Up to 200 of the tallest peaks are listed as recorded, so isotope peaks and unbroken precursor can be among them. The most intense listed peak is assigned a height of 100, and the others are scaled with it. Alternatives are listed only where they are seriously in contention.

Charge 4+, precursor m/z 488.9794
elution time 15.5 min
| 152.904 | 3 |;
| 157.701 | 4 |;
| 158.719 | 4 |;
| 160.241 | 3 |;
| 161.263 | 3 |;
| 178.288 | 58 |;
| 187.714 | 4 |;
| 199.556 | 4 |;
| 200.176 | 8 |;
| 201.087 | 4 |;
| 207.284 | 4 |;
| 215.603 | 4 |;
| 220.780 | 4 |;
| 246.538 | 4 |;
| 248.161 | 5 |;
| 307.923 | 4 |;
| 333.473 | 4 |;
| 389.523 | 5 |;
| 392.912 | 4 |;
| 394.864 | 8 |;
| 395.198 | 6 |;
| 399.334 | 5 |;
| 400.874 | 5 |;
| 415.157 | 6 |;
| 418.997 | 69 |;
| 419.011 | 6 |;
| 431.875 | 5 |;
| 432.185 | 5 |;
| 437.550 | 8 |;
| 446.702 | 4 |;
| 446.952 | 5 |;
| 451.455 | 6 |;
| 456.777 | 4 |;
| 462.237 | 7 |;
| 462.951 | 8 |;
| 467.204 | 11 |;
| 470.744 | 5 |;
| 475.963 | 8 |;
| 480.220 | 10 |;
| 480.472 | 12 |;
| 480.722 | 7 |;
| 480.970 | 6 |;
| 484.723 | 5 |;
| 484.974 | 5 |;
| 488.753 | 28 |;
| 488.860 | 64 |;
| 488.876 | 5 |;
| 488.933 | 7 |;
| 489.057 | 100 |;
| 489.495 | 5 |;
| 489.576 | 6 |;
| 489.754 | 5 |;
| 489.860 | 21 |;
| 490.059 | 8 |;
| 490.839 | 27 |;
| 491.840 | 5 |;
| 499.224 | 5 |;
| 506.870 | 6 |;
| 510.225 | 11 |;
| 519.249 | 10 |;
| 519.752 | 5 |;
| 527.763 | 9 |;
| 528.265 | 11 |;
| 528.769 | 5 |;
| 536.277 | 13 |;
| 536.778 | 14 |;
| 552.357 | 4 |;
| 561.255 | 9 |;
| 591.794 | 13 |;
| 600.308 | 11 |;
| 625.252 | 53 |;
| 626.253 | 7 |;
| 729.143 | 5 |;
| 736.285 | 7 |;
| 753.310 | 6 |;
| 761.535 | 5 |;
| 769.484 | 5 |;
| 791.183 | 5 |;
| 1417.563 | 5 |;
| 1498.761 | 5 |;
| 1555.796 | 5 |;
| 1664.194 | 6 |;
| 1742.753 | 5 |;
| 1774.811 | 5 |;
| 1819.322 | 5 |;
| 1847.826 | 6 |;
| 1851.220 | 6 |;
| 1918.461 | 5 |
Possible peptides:
1. EAAEKDKVSNQQDDM(ox)TK (probable, 90%)
Modified residues: oxidation on M15 | Molecular formula: C77H129N23O34S | Calculated mass: 1951.8793 Da | Intensity explained: 18% | Bond coverage: 5 of 16 | Taxon: Escherichia coli | Residues the ladder does not order: E1-A2, A3-Q11, D14-M15, T16-K17
Assigned peaks: 201.087 b2; 248.161 y2; 432.185 y7-H2O²⁺; 470.744 b9-H2O²⁺; 484.723 precursor-NH3⁴⁺; 484.974 precursor-NH3⁴⁺+i; 510.225 y4; 527.763 b10-H2O²⁺; 528.265 b10-H2O²⁺+i; 528.769 b10-H2O²⁺+2i; 561.255 y5-CH4SO; 591.794 b11-H2O²⁺; 625.252 y5; 626.253 y5+i; 736.285 y6-NH3; 753.310 y6

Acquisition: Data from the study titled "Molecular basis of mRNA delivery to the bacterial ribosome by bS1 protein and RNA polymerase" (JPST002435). This one is from Escherichia coli. Sample conditions: fraction: peptide SEC fraction 11. The protein sample was treated with trypsin for digestion. For these measurements the instrument was Orbitrap Fusion Lumos and fragmentation was done by HCD.